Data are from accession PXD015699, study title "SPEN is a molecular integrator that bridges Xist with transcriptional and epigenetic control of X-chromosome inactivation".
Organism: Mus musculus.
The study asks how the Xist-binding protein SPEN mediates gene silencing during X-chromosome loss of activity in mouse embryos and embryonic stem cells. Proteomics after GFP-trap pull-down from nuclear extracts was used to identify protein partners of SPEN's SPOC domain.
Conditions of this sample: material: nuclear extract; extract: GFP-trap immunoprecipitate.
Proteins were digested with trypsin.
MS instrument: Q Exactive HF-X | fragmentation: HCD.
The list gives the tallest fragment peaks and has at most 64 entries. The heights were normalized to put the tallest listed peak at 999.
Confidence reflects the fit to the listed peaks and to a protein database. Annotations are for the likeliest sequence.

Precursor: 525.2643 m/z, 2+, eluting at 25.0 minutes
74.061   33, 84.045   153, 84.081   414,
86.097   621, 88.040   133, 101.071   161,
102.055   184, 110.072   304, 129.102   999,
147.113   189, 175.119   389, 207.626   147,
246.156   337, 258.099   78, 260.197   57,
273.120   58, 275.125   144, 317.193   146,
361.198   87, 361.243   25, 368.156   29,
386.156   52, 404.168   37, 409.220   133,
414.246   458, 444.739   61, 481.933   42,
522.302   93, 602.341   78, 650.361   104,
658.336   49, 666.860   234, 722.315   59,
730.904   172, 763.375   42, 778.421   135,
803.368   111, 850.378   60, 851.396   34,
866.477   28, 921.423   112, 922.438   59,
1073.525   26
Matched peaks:
175.119 → y1
361.198 → y2
722.315 → y5
850.378 → y6
921.423 → y7
74.061 → imm T
84.045 → imm E-18
84.081 → imm K-17
101.071 → imm Q
102.055 → imm E
Rank 1: KAQMTEWR [high]
Elemental formula: C45H72N14O13S; Precursor error: +1.6 ppm; Intensity explained: 24%; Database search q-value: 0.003; Species: Mus musculus; Neutral mass: 1048.514 Da; Residues whose order the peaks leave open: M4-E6